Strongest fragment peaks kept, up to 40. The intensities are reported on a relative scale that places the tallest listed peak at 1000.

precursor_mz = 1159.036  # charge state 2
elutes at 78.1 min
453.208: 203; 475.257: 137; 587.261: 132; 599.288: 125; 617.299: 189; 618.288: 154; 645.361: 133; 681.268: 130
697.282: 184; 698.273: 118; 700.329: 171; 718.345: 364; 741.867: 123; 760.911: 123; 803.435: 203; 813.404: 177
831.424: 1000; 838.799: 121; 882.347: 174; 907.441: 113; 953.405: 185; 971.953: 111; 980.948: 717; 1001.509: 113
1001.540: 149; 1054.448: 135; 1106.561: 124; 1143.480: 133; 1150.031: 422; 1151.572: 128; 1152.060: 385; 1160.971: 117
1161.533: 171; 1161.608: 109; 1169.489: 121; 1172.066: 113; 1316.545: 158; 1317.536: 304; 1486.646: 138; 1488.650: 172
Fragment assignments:
- 453.21: y3 +YDR
- 697.28: y5 +ED
- 882.35: y7 +GQ
- 953.41: y8 +A
- 1054.45: y9 +T
- 1169.49: y10 +D
- 1316.55: y11 +F
- 1486.65: y13 +GL
- 980.95: y17++
- 617.30: b6
- 718.35: b7 +T
- 831.42: b8 +L
- 1001.54: b10 +GL
- 971.95: y17-H2O++
- 599.29: b6-H2O
- 700.33: b7-H2O
- 813.40: b8-H2O
- 803.44: a8
- 1150.03: precursor-H2O++
- 475.26: int(PYTL)
- 645.36: int(PYTLGL)
Rank 1: IGGEPYTLGLFDTAGQEDYDR
P(correct): 99%
Modifications: none | Molecular formula: C102H149N25O37 | Theoretical neutral mass: 2316.0546 Da | Intensity explained: 64% | Residues the ladder does not order: I1-E4, P5-Y6, G9-L10, G15-Q16, E17-D18, Y19-R21

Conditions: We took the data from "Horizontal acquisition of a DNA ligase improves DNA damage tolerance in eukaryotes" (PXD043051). The sample analysed here came from Adineta vaga. Experimental condition: material: whole animal soluble protein extract. Proteins were proteolysed with trypsin. Instrument | timsTOF Pro.